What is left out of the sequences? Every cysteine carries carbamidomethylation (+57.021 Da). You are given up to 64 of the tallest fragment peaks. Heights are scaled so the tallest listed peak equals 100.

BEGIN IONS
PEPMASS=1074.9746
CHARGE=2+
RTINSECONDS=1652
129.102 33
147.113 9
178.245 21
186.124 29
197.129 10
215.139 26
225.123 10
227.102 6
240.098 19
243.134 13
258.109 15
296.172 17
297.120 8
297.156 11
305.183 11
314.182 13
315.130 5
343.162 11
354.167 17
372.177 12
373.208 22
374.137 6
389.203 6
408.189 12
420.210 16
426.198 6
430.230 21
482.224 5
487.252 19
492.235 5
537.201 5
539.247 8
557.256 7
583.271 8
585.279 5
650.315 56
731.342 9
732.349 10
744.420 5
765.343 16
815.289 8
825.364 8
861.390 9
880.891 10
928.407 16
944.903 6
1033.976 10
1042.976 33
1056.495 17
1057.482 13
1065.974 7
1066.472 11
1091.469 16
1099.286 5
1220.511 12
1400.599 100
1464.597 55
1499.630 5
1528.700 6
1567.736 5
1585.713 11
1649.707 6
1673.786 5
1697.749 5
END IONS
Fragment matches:
m/z 147.113: y1
m/z 373.208: y3
m/z 430.230: y4
m/z 487.252: y5
m/z 650.315: y6
m/z 765.343: y7
m/z 928.407: y8
m/z 1091.469: y9
m/z 1220.511: y10
m/z 1464.597: y12
m/z 1649.707: y14
m/z 825.364: y14²⁺
m/z 243.134: b2
m/z 372.177: b3
m/z 557.256: b5
m/z 1499.630: b12
m/z 129.102: y1-H2O
m/z 1400.599: y12-CH4SO
m/z 1528.700: y13-CH4SO
m/z 1585.713: y14-CH4SO
m/z 944.903: y16-H2O²⁺
m/z 225.123: b2-H2O
m/z 354.167: b3-H2O
m/z 482.224: b4-H2O
m/z 539.247: b5-H2O
m/z 215.139: a2
m/z 1042.976: precursor-CH4SO²⁺
m/z 1065.974: precursor-H2O²⁺
m/z 1066.472: precursor-NH3²⁺
m/z 186.124: internal GK
m/z 227.102: internal PE
m/z 240.098: internal EQ-H2O
m/z 258.109: internal EQ
m/z 297.120: internal EQG-H2O
m/z 314.182: internal QGK
m/z 315.130: internal EQG
m/z 374.137: internal PM(+15.99)E
m/z 537.201: internal PM(+15.99)EY
m/z 815.289: internal PM(+15.99)EYYD
Possible sequences:
#1 EIEQGKPM(+15.99)EYYDYGGPEK, 0.99
Precursor error: -0.5 ppm
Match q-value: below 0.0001
Neutral mass: 2147.935 Da
Stretches of unproven order: E1-I2, P7-M8, P16-E17

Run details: This one is from Prevotella intermedia ATCC 25611 = DSM 20706. Sample details: strain: ATCC 25611. Proteolysis: trypsin. Instrument: Orbitrap Fusion Lumos.